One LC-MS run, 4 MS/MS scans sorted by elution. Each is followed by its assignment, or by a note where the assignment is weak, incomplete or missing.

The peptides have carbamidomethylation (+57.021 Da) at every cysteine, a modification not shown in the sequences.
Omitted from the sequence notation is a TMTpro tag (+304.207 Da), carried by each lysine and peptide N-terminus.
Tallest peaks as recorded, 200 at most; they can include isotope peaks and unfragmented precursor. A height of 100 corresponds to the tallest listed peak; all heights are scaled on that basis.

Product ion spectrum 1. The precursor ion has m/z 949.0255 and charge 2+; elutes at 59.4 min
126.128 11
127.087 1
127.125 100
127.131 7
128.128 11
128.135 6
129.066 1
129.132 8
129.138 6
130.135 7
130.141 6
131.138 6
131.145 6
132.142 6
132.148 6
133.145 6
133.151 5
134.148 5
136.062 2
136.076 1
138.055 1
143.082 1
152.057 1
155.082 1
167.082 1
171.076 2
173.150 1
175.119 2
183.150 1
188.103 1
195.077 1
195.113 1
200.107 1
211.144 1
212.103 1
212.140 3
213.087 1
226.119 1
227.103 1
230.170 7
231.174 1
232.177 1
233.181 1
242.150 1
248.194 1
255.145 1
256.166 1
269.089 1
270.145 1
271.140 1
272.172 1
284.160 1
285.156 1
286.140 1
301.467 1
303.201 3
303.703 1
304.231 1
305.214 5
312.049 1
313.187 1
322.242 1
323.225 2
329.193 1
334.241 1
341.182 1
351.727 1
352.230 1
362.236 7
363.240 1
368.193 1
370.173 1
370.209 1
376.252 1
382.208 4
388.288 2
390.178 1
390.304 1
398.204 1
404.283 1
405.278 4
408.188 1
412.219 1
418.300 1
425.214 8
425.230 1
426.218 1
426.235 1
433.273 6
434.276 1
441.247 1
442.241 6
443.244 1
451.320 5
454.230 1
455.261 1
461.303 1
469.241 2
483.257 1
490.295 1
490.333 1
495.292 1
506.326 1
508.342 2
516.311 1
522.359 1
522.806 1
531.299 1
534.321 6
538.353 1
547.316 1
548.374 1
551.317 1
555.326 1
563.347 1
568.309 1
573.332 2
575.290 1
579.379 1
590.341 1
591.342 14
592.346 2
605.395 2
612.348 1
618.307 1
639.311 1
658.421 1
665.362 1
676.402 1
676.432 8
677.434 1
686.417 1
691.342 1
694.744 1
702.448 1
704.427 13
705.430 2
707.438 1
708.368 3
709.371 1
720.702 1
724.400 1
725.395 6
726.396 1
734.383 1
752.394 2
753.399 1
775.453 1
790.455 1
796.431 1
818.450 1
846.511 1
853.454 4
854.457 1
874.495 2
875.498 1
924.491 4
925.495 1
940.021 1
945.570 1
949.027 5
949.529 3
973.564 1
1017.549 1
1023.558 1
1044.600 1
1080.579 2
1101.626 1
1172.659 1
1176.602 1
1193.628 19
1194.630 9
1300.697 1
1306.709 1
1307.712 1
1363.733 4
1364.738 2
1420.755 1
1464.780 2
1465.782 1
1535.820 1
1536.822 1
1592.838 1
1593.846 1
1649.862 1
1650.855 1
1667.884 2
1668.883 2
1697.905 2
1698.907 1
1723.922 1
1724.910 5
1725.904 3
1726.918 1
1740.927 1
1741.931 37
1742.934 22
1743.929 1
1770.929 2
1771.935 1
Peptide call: GATGLP[+15.9949]GVAGAP[+15.9949]GLP[+15.9949]GPR
Confidence: leaning
Peak assignments: 126.128 reporter, 127.087 internal GP-CO, 127.125 reporter, 127.131 reporter, 128.128 reporter, 128.135 reporter, 129.066 internal AG, 129.132 reporter, 129.138 reporter, 130.135 reporter, 130.141 reporter, 131.138 reporter, 131.145 reporter, 132.142 reporter, 132.148 reporter, 133.145 reporter, 133.151 reporter, 134.148 reporter, 143.082 internal P[+15.9949]G-CO, 155.082 internal GP, 171.076 internal P[+15.9949]G, 175.119 y1, 255.145 y2-NH3, 270.145 internal P[+15.9949]GV, 272.172 y2, 284.160 internal GLP[+15.9949], 285.156 internal GVAG, 305.214 intact tag, 329.193 y3, 334.241 a1, 341.182 internal GLP[+15.9949]G, 362.236 b1, 363.240 b1 iso1, 398.204 internal P[+15.9949]GVAG, 405.278 a2, 425.214 y4-NH3, 426.218 y4-NH3 iso1, 433.273 b2, 434.276 b2 iso1, 442.241 y4, 443.244 y4 iso1, 454.230 internal P[+15.9949]GLP[+15.9949]G, 469.241 internal P[+15.9949]GVAGA, 506.326 a3, 516.311 b3-H2O, 534.321 b3, 555.326 y5, 563.347 a4, 573.332 b4-H2O, 591.342 b4, 592.346 b4 iso1, 612.348 y6, 676.432 a5, 677.434 a5 iso1, 686.417 b5-H2O, 704.427 b5, 705.430 b5 iso1, 708.368 y7-NH3, 709.371 y7-NH3 iso1, 725.395 y7, 726.396 y7 iso1, 796.431 y8, 853.454 y9, 854.457 y9 iso1, 874.495 b7, 875.498 b7 iso1, 924.491 y10, 925.495 y10 iso1, 940.021 parent-H2O++, 945.570 a8, 949.027 parent++, 949.529 parent++ iso1, 973.564 b8, 1023.558 y11, 1044.600 b9, 1080.579 y12, 1101.626 b10, 1172.659 b11, 1176.602 y13-NH3, 1193.628 y13, 1194.630 y13 iso1, 1306.709 y14, 1307.712 y14 iso1, 1363.733 y15, 1364.738 y15 iso1, 1464.780 y16, 1465.782 y16 iso1, 1535.820 y17, 1536.822 y17 iso1

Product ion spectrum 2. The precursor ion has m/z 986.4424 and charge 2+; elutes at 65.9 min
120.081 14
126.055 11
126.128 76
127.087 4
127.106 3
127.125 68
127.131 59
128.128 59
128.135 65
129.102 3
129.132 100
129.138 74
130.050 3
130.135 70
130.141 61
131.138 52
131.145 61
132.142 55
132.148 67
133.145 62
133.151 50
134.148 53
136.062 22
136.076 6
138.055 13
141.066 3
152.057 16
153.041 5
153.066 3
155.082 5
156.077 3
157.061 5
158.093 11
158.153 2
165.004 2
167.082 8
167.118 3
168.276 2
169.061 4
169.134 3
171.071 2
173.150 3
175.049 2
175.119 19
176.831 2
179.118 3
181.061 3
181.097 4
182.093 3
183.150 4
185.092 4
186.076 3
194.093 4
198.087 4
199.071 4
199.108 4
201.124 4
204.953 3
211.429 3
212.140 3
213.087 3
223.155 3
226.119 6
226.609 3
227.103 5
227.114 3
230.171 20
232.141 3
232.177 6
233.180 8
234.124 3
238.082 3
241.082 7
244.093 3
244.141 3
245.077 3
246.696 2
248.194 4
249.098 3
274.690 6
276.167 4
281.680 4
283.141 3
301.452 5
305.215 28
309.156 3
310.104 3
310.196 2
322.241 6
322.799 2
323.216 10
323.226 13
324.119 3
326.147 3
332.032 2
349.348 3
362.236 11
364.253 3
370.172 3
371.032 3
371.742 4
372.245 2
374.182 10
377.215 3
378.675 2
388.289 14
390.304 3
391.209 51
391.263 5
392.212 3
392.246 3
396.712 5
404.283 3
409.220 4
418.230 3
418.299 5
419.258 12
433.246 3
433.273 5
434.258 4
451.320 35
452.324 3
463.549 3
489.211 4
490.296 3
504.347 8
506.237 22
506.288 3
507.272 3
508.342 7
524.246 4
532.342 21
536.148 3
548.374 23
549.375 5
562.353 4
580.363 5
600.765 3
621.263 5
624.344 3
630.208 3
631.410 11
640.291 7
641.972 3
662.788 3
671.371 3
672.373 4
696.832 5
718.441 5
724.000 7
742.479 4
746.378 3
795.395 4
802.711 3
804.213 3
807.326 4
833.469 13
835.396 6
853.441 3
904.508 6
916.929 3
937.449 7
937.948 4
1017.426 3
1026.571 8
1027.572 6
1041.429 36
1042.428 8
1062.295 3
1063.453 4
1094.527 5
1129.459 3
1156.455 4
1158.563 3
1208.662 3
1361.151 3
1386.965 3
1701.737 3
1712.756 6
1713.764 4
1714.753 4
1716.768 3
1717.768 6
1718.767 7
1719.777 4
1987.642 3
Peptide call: GGLVSDAYGEDDFS[+79.9663]R
Confidence: confident
Molecular formula: C75[13C]7H124N19[15N]2O33P
Calculated mass: 1970.8584 Da
Precursor error: +6.0 ppm
Peak assignments: 120.081 imm(F), 126.128 reporter, 127.125 reporter, 127.131 reporter, 128.128 reporter, 128.135 reporter, 129.132 reporter, 129.138 reporter, 130.135 reporter, 130.141 reporter, 131.138 reporter, 131.145 reporter, 132.142 reporter, 132.148 reporter, 133.145 reporter, 133.151 reporter, 134.148 reporter, 136.076 imm(Y), 158.093 y1-NH3, 175.119 y1, 244.141 y2-H3PO4, 305.215 intact tag, 362.236 b1, 391.209 y3-H3PO4, 391.263 a2, 392.212 y3-H3PO4 iso1, 419.258 b2, 504.347 a3, 506.237 y4-H3PO4, 532.342 b3, 621.263 y5-H3PO4, 631.410 b4, 718.441 b5, 807.326 y7-H3PO4, 833.469 b6, 904.508 b7, 937.449 parent-H3PO4++, 937.948 parent-H3PO4++ iso1, 1041.429 y9-H3PO4, 1042.428 y9-H3PO4 iso1, 1156.455 y10-H3PO4

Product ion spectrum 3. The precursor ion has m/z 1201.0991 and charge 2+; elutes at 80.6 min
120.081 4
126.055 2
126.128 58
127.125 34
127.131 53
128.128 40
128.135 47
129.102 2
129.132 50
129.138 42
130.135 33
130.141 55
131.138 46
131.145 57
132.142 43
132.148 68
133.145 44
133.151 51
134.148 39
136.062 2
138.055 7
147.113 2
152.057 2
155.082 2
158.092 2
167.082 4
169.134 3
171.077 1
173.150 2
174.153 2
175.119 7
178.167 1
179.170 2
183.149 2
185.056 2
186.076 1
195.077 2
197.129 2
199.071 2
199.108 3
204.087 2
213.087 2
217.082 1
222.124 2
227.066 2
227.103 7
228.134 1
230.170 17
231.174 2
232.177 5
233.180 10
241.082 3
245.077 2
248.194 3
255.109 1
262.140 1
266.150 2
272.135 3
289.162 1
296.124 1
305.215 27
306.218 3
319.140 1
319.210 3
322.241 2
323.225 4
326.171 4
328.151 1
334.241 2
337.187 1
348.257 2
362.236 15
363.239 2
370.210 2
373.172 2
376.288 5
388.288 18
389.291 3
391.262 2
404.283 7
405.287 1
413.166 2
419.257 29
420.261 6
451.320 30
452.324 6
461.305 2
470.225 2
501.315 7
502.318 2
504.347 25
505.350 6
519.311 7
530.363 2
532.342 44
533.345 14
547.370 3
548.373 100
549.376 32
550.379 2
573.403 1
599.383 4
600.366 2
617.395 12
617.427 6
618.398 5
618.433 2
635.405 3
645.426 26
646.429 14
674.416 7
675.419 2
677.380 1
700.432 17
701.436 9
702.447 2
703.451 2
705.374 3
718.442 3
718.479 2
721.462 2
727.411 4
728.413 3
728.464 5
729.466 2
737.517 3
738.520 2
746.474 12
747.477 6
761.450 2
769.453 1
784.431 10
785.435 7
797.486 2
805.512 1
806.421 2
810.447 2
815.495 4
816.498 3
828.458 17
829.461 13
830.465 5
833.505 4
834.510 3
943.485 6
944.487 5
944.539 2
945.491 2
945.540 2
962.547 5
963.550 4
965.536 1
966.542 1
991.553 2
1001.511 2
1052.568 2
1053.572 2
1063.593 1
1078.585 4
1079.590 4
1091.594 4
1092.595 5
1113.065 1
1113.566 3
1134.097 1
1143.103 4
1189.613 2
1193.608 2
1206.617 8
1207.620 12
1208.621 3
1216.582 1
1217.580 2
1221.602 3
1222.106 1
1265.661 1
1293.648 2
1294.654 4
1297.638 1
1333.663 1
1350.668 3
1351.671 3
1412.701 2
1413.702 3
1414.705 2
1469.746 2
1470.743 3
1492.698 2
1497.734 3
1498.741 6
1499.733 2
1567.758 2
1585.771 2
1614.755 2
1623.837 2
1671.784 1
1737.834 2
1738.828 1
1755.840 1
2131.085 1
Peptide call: GGLLTSEEDSGFSTS[+79.9663]PK picked at isotope +1
Confidence: tentative
Also possible: GGLLTSEEDSGFST[+79.9663]SPK picked at isotope +1 (doubtful); GGLLTSEEDSGFS[+79.9663]TSPK picked at isotope +1 (doubtful)
Peak assignments for the first candidate: 120.081 imm(F), 126.128 reporter, 127.125 reporter, 127.131 reporter, 128.128 reporter, 128.135 reporter, 129.132 reporter, 129.138 reporter, 130.135 reporter, 130.141 reporter, 131.138 reporter, 131.145 reporter, 132.142 reporter, 132.148 reporter, 133.145 reporter, 133.151 reporter, 134.148 reporter, 199.071 internal SE-H2O, 217.082 internal SE, 227.066 internal ED-H2O, 245.077 internal ED, 305.215 intact tag, 306.218 intact tag iso1, 334.241 a1, 362.236 b1, 363.239 b1 iso1, 391.262 a2, 419.257 b2, 420.261 b2 iso1, 451.320 y1, 452.324 y1 iso1, 504.347 a3, 505.350 a3 iso1, 530.363 y2-H2O, 532.342 b3, 533.345 b3 iso1, 548.373 y2, 549.376 y2 iso1, 550.379 y2 iso2, 617.395 y3-H3PO4, 617.427 a4, 618.398 y3-H3PO4 iso1, 618.433 a4 iso1, 645.426 b4, 646.429 b4 iso1, 718.442 y4-H3PO4, 718.479 a5, 728.464 b5-H2O, 729.466 b5-H2O iso1, 746.474 b5, 747.477 b5 iso1, 805.512 a6, 815.495 b6-H2O, 816.498 b6-H2O iso1, 833.505 b6, 834.510 b6 iso1, 944.539 b7-H2O, 945.540 b7-H2O iso1, 962.547 b7, 963.550 b7 iso1, 1063.593 a8, 1091.594 b8, 1092.595 b8 iso1, 1206.617 b9, 1207.620 b9 iso1, 1208.621 b9 iso2, 1265.661 a10, 1293.648 b10, 1294.654 b10 iso1, 1350.668 b11, 1351.671 b11 iso1, 1469.746 a12, 1470.743 a12 iso1, 1497.734 b12, 1498.741 b12 iso1, 1499.733 b12 iso2

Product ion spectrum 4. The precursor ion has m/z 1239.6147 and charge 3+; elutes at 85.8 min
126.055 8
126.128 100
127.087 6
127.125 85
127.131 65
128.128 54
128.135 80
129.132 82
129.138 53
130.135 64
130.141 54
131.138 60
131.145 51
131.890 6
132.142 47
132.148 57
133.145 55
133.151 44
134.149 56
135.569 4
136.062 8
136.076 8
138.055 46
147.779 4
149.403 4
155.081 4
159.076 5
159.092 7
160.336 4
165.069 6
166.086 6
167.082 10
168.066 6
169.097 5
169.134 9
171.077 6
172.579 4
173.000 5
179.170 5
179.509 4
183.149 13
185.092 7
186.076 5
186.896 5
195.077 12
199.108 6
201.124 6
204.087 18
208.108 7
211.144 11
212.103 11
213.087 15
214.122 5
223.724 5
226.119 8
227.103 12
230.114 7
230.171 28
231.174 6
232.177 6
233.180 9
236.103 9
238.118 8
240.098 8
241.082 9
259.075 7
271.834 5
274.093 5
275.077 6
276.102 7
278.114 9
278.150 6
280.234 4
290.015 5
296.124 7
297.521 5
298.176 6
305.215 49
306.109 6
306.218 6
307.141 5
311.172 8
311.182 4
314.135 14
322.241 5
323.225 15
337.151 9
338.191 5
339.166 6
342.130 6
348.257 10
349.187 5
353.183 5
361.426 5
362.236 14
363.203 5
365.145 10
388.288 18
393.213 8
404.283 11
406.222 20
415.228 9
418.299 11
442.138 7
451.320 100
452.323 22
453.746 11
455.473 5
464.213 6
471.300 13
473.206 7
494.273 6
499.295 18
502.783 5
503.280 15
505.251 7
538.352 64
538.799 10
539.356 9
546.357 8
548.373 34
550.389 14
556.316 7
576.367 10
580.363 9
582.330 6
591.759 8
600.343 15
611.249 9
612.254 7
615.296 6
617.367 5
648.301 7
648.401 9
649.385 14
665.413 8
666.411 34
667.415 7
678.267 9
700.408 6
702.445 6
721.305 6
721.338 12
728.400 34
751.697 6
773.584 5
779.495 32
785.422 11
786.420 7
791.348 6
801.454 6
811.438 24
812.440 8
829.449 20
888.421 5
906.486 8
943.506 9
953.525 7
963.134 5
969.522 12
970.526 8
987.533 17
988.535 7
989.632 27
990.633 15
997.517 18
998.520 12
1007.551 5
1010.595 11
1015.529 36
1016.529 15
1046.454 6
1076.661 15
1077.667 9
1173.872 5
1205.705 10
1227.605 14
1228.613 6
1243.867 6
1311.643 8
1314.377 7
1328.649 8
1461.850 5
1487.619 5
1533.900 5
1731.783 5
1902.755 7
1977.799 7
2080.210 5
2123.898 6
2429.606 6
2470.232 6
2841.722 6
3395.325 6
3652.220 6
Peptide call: GHTQTWPDTSS[+79.9663]PEVM[+15.9949]QTQVESPLLQSK picked at isotope +1
Confidence: leaning
Also possible: GHTQTWPDTS[+79.9663]SPEVM[+15.9949]QTQVESPLLQSK picked at isotope +1 (doubtful); GHTQTWPDTSSPEVM[+15.9949]QT[+79.9663]QVESPLLQSK picked at isotope +1 (doubtful)
Peak assignments for the first candidate: 126.128 reporter, 127.125 reporter, 127.131 reporter, 128.128 reporter, 128.135 reporter, 129.132 reporter, 129.138 reporter, 130.135 reporter, 130.141 reporter, 131.138 reporter, 131.145 reporter, 132.142 reporter, 132.148 reporter, 133.145 reporter, 133.151 reporter, 134.149 reporter, 159.092 imm(W), 167.082 internal SP-H2O, 183.149 internal PL-CO, 185.092 internal SP, 199.108 internal PE-CO, 211.144 internal PL, 212.103 internal TQ-H2O, 213.087 internal PD, 227.103 internal PE, 230.114 internal TQ, 276.102 internal M[+15.9949]Q, 296.124 internal PDT-H2O, 298.176 internal SPL, 305.215 intact tag, 306.218 intact tag iso1, 314.135 internal PDT, 362.236 b1, 406.222 b5-H2O++, 415.228 b5++, 451.320 y1, 452.323 y1 iso1, 471.300 a2, 473.206 internal PEVM[+15.9949], 499.295 b2, 538.352 y2, 539.356 y2 iso1, 582.330 b3-H2O, 600.343 b3, 648.401 y3-H2O, 649.385 y3-NH3, 666.411 y3, 667.415 y3 iso1, 700.408 a4, 728.400 b4, 779.495 y4, 801.454 a5, 811.438 b5-H2O, 812.440 b5-H2O iso1, 829.449 b5, 987.533 a6, 988.535 a6 iso1, 989.632 y6, 990.633 y6 iso1, 997.517 b6-H2O, 998.520 b6-H2O iso1, 1015.529 b6, 1016.529 b6 iso1, 1076.661 y7, 1077.667 y7 iso1, 1205.705 y8, 1227.605 b8, 1228.613 b8 iso1, 1328.649 b9

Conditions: The sample analysed here came from Mus musculus. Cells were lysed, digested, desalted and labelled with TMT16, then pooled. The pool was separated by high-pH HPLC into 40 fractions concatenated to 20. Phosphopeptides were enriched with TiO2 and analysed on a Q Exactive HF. Sample details: run type: fraction series; material: leukemia cells from xenograft; health: CRLF2-rearranged Ph-like B-cell acute lymphoblastic leukemia; treatment: ruxolitinib in vivo; extract: TiO2 phosphopeptide enrichment; mixed channels: ruxolitinib 0, 3, 7, 28, 56 days in two xenograft models; fraction: 10. Proteins were subjected to digestion with trypsin. Spectra from Q Exactive HF, fragmentation method HCD.